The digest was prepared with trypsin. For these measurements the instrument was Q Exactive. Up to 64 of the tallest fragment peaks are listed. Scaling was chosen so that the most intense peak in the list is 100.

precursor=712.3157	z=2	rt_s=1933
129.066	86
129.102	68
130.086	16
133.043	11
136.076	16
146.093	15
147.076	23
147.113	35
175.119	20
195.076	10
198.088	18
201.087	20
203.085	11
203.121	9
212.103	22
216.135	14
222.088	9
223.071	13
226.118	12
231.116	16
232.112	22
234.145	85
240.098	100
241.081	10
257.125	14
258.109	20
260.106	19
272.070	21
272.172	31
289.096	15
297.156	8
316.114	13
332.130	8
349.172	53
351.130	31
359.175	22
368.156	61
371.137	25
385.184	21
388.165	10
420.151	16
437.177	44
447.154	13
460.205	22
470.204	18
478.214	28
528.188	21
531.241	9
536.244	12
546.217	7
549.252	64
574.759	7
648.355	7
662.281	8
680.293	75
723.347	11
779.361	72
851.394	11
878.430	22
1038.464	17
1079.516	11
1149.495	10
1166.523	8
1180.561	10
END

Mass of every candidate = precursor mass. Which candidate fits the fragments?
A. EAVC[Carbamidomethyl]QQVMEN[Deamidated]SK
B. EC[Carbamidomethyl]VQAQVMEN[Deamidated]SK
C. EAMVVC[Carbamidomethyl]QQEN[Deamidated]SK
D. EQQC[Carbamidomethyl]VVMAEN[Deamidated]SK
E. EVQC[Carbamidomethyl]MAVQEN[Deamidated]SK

D: EQQC[Carbamidomethyl]VVMAEN[Deamidated]SK.

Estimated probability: 0.99
Annotation: 147.113: y1; 234.145: y2; 349.172: y3; 478.214: y4; 549.252: y5; 680.293: y6; 779.361: y7; 878.430: y8; 1038.464: y9; 1166.523: y10; 258.109: b2; 129.102: y1-H2O; 130.086: y1-NH3; 216.135: y2-H2O; 460.205: y4-H2O; 531.241: y5-H2O; 662.281: y6-H2O; 1149.495: y10-NH3; 574.759: y10-H2O++; 240.098: b2-H2O; 241.081: b2-NH3; 368.156: b3-H2O; 528.188: b4-H2O; 201.087: internal AE; 203.085: internal MA; 203.121: internal VM-CO; 231.116: internal VM; 232.112: internal C[Carbamidomethyl]V-CO; 257.125: internal QQ; 260.106: internal C[Carbamidomethyl]V; 289.096: internal QC[Carbamidomethyl]; 316.114: internal AEN[Deamidated]; 332.130: internal MAE; 359.175: internal C[Carbamidomethyl]VV; 388.165: internal QC[Carbamidomethyl]V; 447.154: internal MAEN[Deamidated]; 133.043: imm. C(cam)